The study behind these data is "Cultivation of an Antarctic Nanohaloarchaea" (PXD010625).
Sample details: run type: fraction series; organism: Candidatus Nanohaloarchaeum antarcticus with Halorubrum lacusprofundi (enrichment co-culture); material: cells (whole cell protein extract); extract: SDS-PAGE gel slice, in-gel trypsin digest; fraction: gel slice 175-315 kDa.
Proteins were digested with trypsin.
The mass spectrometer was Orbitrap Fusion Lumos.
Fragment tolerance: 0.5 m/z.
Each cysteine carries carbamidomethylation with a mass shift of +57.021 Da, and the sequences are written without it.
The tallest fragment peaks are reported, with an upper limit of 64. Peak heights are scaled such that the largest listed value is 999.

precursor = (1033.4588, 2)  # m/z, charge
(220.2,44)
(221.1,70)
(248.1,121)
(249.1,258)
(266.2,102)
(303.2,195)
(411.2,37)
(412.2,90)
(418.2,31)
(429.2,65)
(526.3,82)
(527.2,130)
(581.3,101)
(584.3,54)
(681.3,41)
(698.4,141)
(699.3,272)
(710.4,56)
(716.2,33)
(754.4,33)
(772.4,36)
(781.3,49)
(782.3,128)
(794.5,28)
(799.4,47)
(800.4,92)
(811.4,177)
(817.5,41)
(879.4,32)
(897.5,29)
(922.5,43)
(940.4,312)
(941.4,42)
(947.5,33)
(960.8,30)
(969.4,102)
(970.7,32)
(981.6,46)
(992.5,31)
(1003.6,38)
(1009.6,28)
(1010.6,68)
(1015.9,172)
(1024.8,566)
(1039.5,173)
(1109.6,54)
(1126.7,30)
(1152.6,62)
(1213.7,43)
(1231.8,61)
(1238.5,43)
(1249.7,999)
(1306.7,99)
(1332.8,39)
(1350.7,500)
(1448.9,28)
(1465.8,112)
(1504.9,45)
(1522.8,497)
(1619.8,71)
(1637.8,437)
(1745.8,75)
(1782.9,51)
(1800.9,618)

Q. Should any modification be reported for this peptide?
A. The answer is no.

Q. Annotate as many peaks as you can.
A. b2-H2O 248.1, b2-NH3 249.1, b2 266.2, y3 303.2, b3-H2O 411.2, b3-NH3 412.2, y4 418.2, b3 429.2, b4-H2O 526.3, b4-NH3 527.2, y5 581.3, b5-NH3 584.3, b6-H2O 698.4, b6-NH3 699.3, y6 710.4, b6 716.2, y7-NH3 794.5, b7-H2O 799.4, b7-NH3 800.4, y7 811.4, b7 817.5, b8-NH3 897.5, y8-H2O 922.5, y8 940.4, y8 isotope 941.4, y17(2+) 969.4, b9-H2O 1009.6, b9-NH3 1010.6, parent-H2O(2+) 1024.8, y9 1039.5, b10-NH3 1109.6, b10 1126.7, y10 1152.6, y11-H2O 1231.8, b11-NH3 1238.5, y11 1249.7, y12-H2O 1332.8, y12 1350.7, y13-NH3 1448.9, y13 1465.8, y14-H2O 1504.9, y14 1522.8, y15-H2O 1619.8, y15 1637.8, b15-H2O 1745.8, y16-H2O 1782.9, y16 1800.9

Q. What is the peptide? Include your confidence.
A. QHYDGDTPLVETEYDAGR
Estimated probability: 99%
Alternative assignments: n/a

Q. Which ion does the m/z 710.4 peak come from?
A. Ion y6 is the peak at m/z 710.4: the last 6 residues (EYDAGR), charge 1+.

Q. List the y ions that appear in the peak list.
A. y3, y4, y5, y6, y7, y8, y9, y10, y11, y12, y13, y14, y15, y16 and y17.

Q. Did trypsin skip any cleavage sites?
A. Zero missed sites.